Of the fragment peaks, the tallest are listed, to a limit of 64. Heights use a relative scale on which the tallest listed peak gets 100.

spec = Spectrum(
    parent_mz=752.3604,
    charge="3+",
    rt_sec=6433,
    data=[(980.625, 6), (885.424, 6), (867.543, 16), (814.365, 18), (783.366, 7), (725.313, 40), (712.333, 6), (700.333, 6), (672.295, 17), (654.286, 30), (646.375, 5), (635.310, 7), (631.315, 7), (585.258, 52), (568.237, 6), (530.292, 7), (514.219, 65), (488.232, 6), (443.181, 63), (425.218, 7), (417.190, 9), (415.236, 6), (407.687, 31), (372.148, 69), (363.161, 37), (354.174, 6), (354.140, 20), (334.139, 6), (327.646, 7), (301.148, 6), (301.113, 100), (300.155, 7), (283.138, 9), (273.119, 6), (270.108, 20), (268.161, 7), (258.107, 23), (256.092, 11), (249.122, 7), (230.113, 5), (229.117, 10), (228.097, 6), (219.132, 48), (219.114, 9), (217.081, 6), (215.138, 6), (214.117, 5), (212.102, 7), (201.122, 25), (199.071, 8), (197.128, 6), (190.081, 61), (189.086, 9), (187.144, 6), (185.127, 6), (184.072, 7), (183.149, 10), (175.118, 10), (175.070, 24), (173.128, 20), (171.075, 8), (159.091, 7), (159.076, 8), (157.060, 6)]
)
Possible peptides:
* [Carbamidomethyl]-DQAAAASAAADTISTLDAFTSSL, probability 40%
* something else, probability 60%
Observed mass: 2254.059 Da
Peaks accounted for:
int(SS-H2O): 157.06
int(AS): 159.08
int(ST-H2O): 171.08
int(SS): 175.07
int(TI-CO): 187.14
int(ST): 189.09
int(TI-H2O): 197.13
int(DT-H2O): 199.07
y2-H2O: 201.12
int(AAS-H2O): 212.10
int(AAA): 214.12
int(TI): 215.14
int(DT): 217.08
y2: 219.13
int(LD): 229.12
int(AAS): 230.11
int(FT): 249.12
int(AAD): 258.11
a2: 273.12
int(LDA): 300.16
b2: 301.11
int(AAAS): 301.15
int(DAF): 334.14
b3-H2O: 354.14
b3: 372.15
b4: 443.18
b5: 514.22
b6-NH3: 568.24
b6: 585.26
b7-H2O: 654.29
b7: 672.30
b8-H2O: 725.31
b9: 814.37

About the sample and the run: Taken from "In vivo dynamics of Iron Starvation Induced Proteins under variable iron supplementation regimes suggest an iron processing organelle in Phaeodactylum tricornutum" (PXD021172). The material is from Phaeodactylum tricornutum. Conditions of this sample: material: cells. Enzymatic digestion was performed using trypsin. Data acquired on Q Exactive Plus.